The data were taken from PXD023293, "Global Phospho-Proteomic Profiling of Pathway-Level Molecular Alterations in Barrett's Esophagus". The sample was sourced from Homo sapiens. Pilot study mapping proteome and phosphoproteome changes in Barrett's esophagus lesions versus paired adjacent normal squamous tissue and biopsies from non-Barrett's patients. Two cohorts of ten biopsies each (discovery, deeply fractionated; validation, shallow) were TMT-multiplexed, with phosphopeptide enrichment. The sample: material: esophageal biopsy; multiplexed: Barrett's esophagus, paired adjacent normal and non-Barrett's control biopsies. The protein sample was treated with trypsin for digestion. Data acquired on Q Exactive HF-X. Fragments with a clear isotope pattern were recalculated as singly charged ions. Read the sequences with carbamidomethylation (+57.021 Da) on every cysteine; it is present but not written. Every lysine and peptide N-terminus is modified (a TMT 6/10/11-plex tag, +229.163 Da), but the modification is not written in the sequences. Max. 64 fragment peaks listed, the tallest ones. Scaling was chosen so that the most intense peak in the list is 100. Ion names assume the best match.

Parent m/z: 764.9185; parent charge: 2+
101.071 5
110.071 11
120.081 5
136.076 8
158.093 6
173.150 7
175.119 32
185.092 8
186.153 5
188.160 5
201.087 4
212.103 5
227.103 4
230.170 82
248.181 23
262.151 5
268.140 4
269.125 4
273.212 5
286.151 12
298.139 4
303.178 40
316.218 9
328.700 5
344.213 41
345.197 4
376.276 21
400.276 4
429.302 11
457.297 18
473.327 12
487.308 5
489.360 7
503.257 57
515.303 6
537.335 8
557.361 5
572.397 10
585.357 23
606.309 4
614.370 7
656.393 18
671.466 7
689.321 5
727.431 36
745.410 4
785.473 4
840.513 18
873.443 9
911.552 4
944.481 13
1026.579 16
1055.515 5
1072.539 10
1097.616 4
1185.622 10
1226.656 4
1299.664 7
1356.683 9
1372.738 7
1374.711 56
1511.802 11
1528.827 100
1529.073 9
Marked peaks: 175.119 [y1] | 303.178 [y2] | 503.257 [y4] | 689.321 [y6] | 873.443 [y8] | 944.481 [y9] | 1072.539 [y10] | 1185.622 [y11] | 344.213 [b1] | 457.297 [b2] | 585.357 [b3] | 656.393 [b4] | 727.431 [b5] | 840.513 [b6] | 911.552 [b7] | 1026.579 [b8] | 1097.616 [b9] | 1226.656 [b10] | 158.093 [y1-NH3] | 286.151 [y2-NH3] | 1055.515 [y10-NH3] | 316.218 [a1] | 429.302 [a2] | 557.361 [a3] | 1528.827 [prec] | 201.087 [int. AE] | 101.071 [imm(Q)] | 230.170 [tag ion]
Putative peptide: NLQAAIADAEQR
P(correct): 0.99
Modifications: only the fixed ones; Monoisotopic mass: 1527.8208 Da; Precursor mass error: +1.1 ppm; Explained intensity: 66%; Backbone bonds with an ion: 11 of 11; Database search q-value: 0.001; Residues whose order the peaks leave open: none